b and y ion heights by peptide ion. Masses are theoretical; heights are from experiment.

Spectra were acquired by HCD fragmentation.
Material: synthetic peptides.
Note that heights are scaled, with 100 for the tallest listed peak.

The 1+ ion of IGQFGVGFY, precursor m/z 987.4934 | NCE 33
171.11 <15%> b2
182.08 <19%> y1
299.17 <100%> b3
329.15 <29%> y2
386.17 <17%> y3
446.24 <8%> b4
485.24 <13%> y4
503.26 <33%> b5
542.26 <8%> y5
602.33 <17%> b6
659.35 <10%> b7
689.33 <19%> y6
806.42 <8%> b8

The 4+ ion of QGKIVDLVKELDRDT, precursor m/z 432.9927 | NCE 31
120.07 <5%> y1
314.18 <8%> b3
363.54 <2%> y9+++
391.19 <25%> y3
427.27 <6%> b4
438.72 <72%> y7++
488.26 <46%> y8++
506.22 <40%> y4
544.80 <37%> y9++
602.31 <92%> y10++
619.30 <59%> y5
651.85 <23%> y11++
708.39 <14%> y12++
748.35 <100%> y6
876.44 <66%> y7
975.51 <11%> y8

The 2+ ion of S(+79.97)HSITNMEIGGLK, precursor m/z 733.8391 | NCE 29
147.11 <17%> y1
260.20 <8%> y2
305.06 <56%> b2
317.22 <10%> y3
374.24 <35%> y4
392.10 <18%> b3
487.32 <26%> y5
505.18 <14%> b4
616.37 <11%> y6
650.34 <13%> y12++
747.41 <10%> y7
861.45 <27%> y8
962.50 <100%> y9
980.35 <6%> b8
1075.58 <58%> y10
1162.61 <67%> y11
1207.48 <4%> b11

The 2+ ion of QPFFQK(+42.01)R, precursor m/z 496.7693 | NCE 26
175.12 <21%> y1
310.68 <15%> y4++
345.22 <42%> y2
384.21 <39%> y5++
432.74 <14%> y6++
473.28 <100%> y3
520.26 <4%> b4
620.35 <67%> y4
767.42 <71%> y5
818.42 <1%> b6
864.47 <3%> y6

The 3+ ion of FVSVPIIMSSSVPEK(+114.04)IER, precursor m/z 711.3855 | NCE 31
175.12 <4%> y1
247.14 <38%> b2
304.16 <3%> y2
334.18 <21%> b3
417.25 <3%> y3
433.24 <3%> b4
443.24 <27%> y6++
643.38 <2%> b6
659.38 <4%> y4
688.85 <2%> y11++
745.39 <7%> y12++
756.47 <2%> b7
788.43 <3%> y5
850.46 <47%> y14++
885.48 <100%> y6
899.99 <2%> y15++
943.51 <3%> y16++
984.55 <12%> y7
1071.58 <14%> y8
1158.61 <16%> y9
1245.64 <24%> y10
1376.68 <18%> y11
1489.77 <9%> y12

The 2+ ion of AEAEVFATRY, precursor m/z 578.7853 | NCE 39
182.08 <6%> y1
201.09 <100%> b2
272.12 <22%> b3
338.18 <4%> y2
401.17 <7%> b4
439.23 <8%> y3
510.27 <21%> y4
657.34 <45%> y5
756.40 <26%> y6
885.45 <11%> y7
956.48 <19%> y8

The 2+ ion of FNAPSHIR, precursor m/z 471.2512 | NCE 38
175.12 <100%> y1
262.12 <43%> b2
288.20 <11%> y2
305.18 <20%> y5++
340.70 <6%> y6++
425.26 <9%> y3
512.29 <34%> y4
609.35 <73%> y5
680.38 <34%> y6
794.43 <17%> y7

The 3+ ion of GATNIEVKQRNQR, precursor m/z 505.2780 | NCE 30
129.07 <15%> b2
175.12 <3%> y1
230.11 <11%> b3
287.16 <2%> y4++
344.16 <3%> b4
351.19 <4%> y5++
415.24 <7%> y6++
417.22 <2%> y3
464.78 <21%> y7++
529.30 <93%> y8++
585.84 <76%> y9++
642.86 <100%> y10++
693.38 <92%> y11++

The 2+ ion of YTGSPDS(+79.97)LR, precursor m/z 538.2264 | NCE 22
175.12 <7%> y1
265.12 <65%> b2
288.20 <8%> y2
322.14 <4%> b3
334.14 <9%> y5++
377.66 <2%> y6++
406.17 <2%> y7++
409.17 <23%> b4
455.20 <2%> y3
456.69 <13%> y8++
667.28 <51%> y5
754.31 <11%> y6
811.33 <100%> y7
912.38 <18%> y8